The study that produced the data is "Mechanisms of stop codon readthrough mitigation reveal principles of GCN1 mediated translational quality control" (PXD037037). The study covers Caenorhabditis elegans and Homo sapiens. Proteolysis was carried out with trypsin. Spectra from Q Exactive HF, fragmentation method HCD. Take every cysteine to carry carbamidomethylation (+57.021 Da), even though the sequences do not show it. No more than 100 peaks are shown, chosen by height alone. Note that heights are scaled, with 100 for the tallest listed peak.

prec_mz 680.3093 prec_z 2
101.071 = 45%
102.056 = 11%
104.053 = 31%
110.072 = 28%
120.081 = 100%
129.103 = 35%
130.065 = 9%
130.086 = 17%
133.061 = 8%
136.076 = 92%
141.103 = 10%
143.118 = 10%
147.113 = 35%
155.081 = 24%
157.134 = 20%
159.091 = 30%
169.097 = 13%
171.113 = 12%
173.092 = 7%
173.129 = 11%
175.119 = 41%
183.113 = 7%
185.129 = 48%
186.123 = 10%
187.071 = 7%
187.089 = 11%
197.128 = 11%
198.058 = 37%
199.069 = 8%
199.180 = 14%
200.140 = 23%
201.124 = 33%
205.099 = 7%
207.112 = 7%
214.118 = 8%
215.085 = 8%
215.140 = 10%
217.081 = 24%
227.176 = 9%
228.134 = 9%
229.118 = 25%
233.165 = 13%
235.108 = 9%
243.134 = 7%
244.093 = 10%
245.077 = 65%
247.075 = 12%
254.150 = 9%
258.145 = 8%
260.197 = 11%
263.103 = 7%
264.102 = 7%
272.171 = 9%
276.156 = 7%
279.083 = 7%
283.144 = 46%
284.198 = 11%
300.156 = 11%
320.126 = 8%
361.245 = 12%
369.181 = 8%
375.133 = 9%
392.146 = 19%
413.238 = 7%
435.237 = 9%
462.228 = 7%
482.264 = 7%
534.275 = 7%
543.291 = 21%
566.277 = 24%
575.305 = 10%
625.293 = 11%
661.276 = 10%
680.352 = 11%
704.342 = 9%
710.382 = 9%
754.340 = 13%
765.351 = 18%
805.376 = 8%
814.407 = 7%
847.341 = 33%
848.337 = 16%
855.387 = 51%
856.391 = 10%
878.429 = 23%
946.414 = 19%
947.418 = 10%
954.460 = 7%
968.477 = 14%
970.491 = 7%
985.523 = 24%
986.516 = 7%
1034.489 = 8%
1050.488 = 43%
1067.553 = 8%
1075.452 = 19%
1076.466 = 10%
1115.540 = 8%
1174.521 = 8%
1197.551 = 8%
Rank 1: DEFITEYTGER
ID confidence: 0.99
Elemental formula: C59H86N14O23
Calculated monoisotopic mass: 1358.5990 Da
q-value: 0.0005
Peaks accounted for: 102.056 [immonium E] | 120.081 [immonium F] | 136.076 [immonium Y] | 175.119 [y1] | 217.081 [a2] | 245.077 [b2] | 392.146 [b3] | 462.228 [y4] | 625.293 [y5] | 754.340 [y6] | 855.387 [y7] | 856.391 [y7 M+1] | 968.477 [y8] | 1115.540 [y9]
Another precursor seems to contribute: YFGDLSNEYPR (2+, m/z 680.81): 272.171 [y2] | 435.237 [y3] | 765.351 [y6] | 1050.488 [y9] | 1197.551 [y10]